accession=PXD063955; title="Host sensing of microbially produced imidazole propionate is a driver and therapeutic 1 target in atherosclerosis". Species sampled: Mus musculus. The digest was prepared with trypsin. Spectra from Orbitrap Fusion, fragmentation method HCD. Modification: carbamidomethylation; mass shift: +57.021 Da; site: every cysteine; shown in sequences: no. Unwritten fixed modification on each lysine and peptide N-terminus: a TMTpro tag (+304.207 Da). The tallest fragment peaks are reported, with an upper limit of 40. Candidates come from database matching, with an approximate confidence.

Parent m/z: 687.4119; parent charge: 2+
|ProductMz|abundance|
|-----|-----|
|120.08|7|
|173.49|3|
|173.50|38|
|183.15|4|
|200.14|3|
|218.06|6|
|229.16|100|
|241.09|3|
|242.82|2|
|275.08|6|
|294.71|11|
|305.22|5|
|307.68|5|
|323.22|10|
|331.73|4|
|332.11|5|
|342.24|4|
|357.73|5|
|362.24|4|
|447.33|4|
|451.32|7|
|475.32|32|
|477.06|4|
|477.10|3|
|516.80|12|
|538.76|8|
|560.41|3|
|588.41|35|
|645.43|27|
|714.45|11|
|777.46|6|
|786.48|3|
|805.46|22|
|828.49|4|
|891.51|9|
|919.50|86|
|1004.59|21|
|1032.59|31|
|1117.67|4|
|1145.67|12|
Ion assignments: y(2) (229.16) | b(6) (919.50) | b(3) (588.41) | b(2) (475.32) | b(7) (1032.59) | b(4) (645.43) | b(5) (805.46) | a(7) (1004.59) | b(8) (1145.67) | a(6) (891.51) | a(5) (777.46) | int(GC) (218.06) | int(CN) (275.08) | intact tag (305.22) | int(GCN) (332.11) | a(2) (447.33) | a(8) (1117.67) | y(3) (342.24) | b(1) (362.24) | a(3) (560.41)
Proposed peptide: GLLGCNIIPL [very strong, 99%]
Formula: C56[13C]7H109N13[15N]2O16S
Monoisotopic mass: 1372.8073 Da
Mass error: +1.4 ppm
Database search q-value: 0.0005
Organism: Mus musculus
Observed mass: 1372.809 Da
Stretches of unproven order: P9-L10